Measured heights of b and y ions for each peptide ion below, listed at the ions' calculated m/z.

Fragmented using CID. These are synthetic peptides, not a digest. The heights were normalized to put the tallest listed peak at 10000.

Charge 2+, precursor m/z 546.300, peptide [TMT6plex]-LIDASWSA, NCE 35
{177.087, 2162} <y2>
{343.254, 270} <b1>
{363.166, 1081} <y3>
{450.198, 1351} <y4>
{456.338, 811} <b2>
{521.235, 270} <y5>
{636.262, 270} <y6>
{642.402, 1081} <b4>
{729.434, 1621} <b5>
{915.514, 10000} <b6>

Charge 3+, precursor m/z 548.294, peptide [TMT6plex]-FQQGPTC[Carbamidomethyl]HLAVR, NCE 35
{175.119, 1765} <y1>
{274.187, 823} <y2>
{298.187, 2000} <y5²⁺>
{345.224, 6943} <y3>
{377.239, 2705} <b1>
{378.203, 1647} <y6²⁺>
{458.309, 8589} <y4>
{477.253, 3530} <y8²⁺>
{505.297, 9648} <b2>
{569.793, 1059} <y10²⁺>
{593.287, 6235} <b8²⁺>
{595.367, 10000} <y5>
{633.356, 5649} <b3>
{633.822, 2000} <y11²⁺>
{649.829, 2588} <b9²⁺>
{685.348, 6353} <b10²⁺>
{690.377, 8706} <b4>
{734.882, 2825} <b11²⁺>
{755.398, 3882} <y6>
{787.430, 235} <b5>
{856.446, 2354} <y7>
{888.478, 2000} <b6>
{953.499, 2588} <y8>
{1010.520, 823} <y9>
{1048.508, 1294} <b7>

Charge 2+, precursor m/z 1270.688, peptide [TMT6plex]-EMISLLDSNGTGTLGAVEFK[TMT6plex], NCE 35
{359.213, 400} <b1>
{376.276, 500} <y1>
{490.253, 2300} <b2>
{523.344, 2100} <y2>
{603.337, 2600} <b3>
{652.387, 2400} <y3>
{690.369, 2800} <b4>
{751.455, 1500} <y4>
{803.453, 2700} <b5>
{822.492, 900} <y5>
{879.514, 3501} <y6>
{916.538, 3301} <b6>
{992.598, 1700} <y7>
{1031.564, 10000} <b7>
{1093.646, 800} <y8>
{1118.596, 1000} <b8>
{1150.667, 2300} <y9>
{1232.639, 1300} <b9>
{1251.715, 700} <y10>
{1289.661, 500} <b10>
{1308.736, 2100} <y11>
{1390.708, 900} <b11>
{1422.779, 1200} <y12>
{1447.730, 500} <b12>
{1509.811, 7002} <y13>
{1548.778, 700} <b13>
{1624.838, 2500} <y14>
{1661.862, 700} <b14>
{1718.883, 500} <b15>
{1737.922, 1700} <y15>
{1789.920, 600} <b16>
{1851.006, 500} <y16>
{1888.989, 900} <b17>
{1938.038, 1400} <y17>

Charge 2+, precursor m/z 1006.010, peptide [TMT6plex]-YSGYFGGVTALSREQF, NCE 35
{393.234, 800} <b1>
{423.187, 100} <y3>
{476.248, 100} <y8²⁺>
{480.266, 400} <b2>
{537.287, 500} <b3>
{579.289, 300} <y4>
{582.804, 200} <y11²⁺>
{656.338, 400} <y12²⁺>
{666.321, 500} <y5>
{700.350, 1700} <b4>
{766.381, 600} <y14²⁺>
{779.405, 1200} <y6>
{794.920, 1899} <b13²⁺>
{809.897, 1100} <y15²⁺>
{847.419, 1801} <b5>
{850.442, 2000} <y7>
{859.441, 3301} <b14²⁺>
{904.440, 1100} <b6>
{923.470, 10000} <b15²⁺>
{951.489, 1700} <y8>
{961.462, 2700} <b7>
{1050.558, 300} <y9>
{1060.530, 1400} <b8>
{1107.579, 800} <y10>
{1161.578, 1400} <b9>
{1164.601, 1801} <y11>
{1232.615, 700} <b10>
{1311.669, 1600} <y12>
{1345.699, 1000} <b11>
{1432.731, 300} <b12>
{1474.733, 200} <y13>
{1531.754, 700} <y14>
{1618.786, 1500} <y15>

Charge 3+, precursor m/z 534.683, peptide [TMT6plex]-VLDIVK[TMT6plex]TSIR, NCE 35
{175.119, 700} <y1>
{329.239, 700} <b1>
{375.235, 100} <y3>
{417.274, 200} <y5²⁺>
{442.323, 300} <b2>
{466.808, 300} <y6²⁺>
{476.283, 300} <y4>
{523.350, 10000} <y7²⁺>
{557.350, 6299} <b3>
{563.884, 1300} <b6²⁺>
{580.864, 400} <y8²⁺>
{614.407, 800} <b7²⁺>
{637.406, 2400} <y9²⁺>
{657.924, 2800} <b8²⁺>
{670.434, 700} <b4>
{714.466, 1700} <b9²⁺>
{769.502, 100} <b5>
{833.541, 100} <y5>

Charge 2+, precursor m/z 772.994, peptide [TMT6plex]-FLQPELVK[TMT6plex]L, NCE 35
{377.239, 2000} <b1>
{489.360, 1600} <y2>
{490.323, 2500} <b2>
{588.428, 700} <y3>
{618.381, 7002} <b3>
{701.512, 1000} <y4>
{707.447, 2900} <b8²⁺>
{715.434, 200} <b4>
{830.555, 300} <y5>
{844.477, 800} <b5>
{927.608, 10000} <y6>
{957.561, 700} <b6>
{1055.666, 1700} <y7>
{1056.629, 1200} <b7>
{1168.750, 1899} <y8>

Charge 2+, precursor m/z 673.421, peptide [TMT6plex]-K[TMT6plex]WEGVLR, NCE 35
{288.203, 317} <y2>
{387.271, 317} <y3>
{444.293, 10000} <y4>
{480.289, 2063} <b4²⁺>
{529.824, 4126} <b5²⁺>
{573.336, 1111} <y5>
{586.366, 9683} <b6²⁺>
{587.428, 4761} <b1>
{759.415, 3015} <y6>
{773.507, 1270} <b2>
{902.550, 10000} <b3>
{959.571, 793} <b4>
{1058.640, 3333} <b5>
{1171.724, 6509} <b6>

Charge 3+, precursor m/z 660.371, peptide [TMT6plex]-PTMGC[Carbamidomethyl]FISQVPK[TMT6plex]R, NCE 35
{315.218, 2000} <y3²⁺>
{364.753, 1000} <y4²⁺>
{428.271, 2000} <b2>
{472.298, 3501} <y6²⁺>
{528.840, 2000} <y7²⁺>
{532.377, 1000} <y2>
{559.311, 2500} <b3>
{602.374, 2000} <y8²⁺>
{616.333, 3000} <b4>
{629.430, 10000} <y3>
{682.390, 1000} <y9²⁺>
{710.900, 7500} <y10²⁺>
{728.498, 2000} <y4>
{776.363, 8999} <b5>
{826.944, 5000} <y12²⁺>
{856.557, 1500} <y5>
{902.996, 7998} <b12²⁺>
{923.432, 6499} <b6>
{943.589, 6001} <y6>
{1036.516, 2000} <b7>
{1056.673, 1000} <y7>
{1123.548, 1000} <b8>
{1203.741, 1000} <y8>
{1251.606, 1000} <b9>
{1350.675, 1000} <b10>